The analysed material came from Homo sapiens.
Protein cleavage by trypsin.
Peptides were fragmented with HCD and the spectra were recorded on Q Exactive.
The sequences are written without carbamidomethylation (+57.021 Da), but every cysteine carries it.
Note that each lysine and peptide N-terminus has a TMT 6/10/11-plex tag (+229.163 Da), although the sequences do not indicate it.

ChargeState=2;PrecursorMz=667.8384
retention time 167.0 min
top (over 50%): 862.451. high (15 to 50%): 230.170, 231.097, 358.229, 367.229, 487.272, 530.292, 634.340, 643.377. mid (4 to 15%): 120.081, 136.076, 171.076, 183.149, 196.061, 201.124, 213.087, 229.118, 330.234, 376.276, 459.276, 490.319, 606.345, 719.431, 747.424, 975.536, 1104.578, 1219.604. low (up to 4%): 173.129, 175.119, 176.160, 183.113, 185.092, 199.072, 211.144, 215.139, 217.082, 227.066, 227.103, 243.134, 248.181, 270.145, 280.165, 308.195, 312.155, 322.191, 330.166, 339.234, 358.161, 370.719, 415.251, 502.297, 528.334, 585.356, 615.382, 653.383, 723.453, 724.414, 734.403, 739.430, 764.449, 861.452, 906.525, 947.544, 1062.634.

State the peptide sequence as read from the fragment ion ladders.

With a charge of 2+, the precursor at m/z 667.8384 amounts to 1333.662 Da as a neutral molecule.

b ladder as read from the N-terminus, with a proton (1.007) as the base:
b1 358.229: +357.222 = Q with the terminal +229.16
b2 487.272: +129.043 = E
b3 634.340: +147.068 = F
b4 747.424: +113.084 = L/I
b5 862.451: +115.027 = D
b6 975.536: +113.085 = L/I
b7 1104.578: +129.042 = E
b8 1219.604: +115.026 = D
The gap from the last b ion to the whole peptide (MH+, less water) is 97.05, which corresponds to P

The match is the peptide QEFLDIEDP. Its calculated mass is 1333.660 Da. Note that the steps do not separate L from I.

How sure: 99%
Assignments:
- b5, 862.451
- b2, 487.272
- b3, 634.340
- tag ion, 230.170
- y2, 231.097
- b1, 358.229
- internal-LD-CO, 201.124
- b4, 747.424
- a3, 606.345
- internal-LD, 229.118
- y2-H2O, 213.087
- b6, 975.536
- a2, 459.276
- immonium F, 120.081
- a1, 330.234
- a4, 719.431
- b8, 1219.604
- b7, 1104.578
- internal-IE-CO, 215.139
- internal-DIE, 358.161
- a6, 947.544
- internal-IE, 243.134
Probable co-eluting peptide: NALGPGLSPELGPLPALR [z=3] - y1 175.119, b2 415.251, b3 528.334, b4 585.356, y7 723.453, b6 739.430, y10 1062.634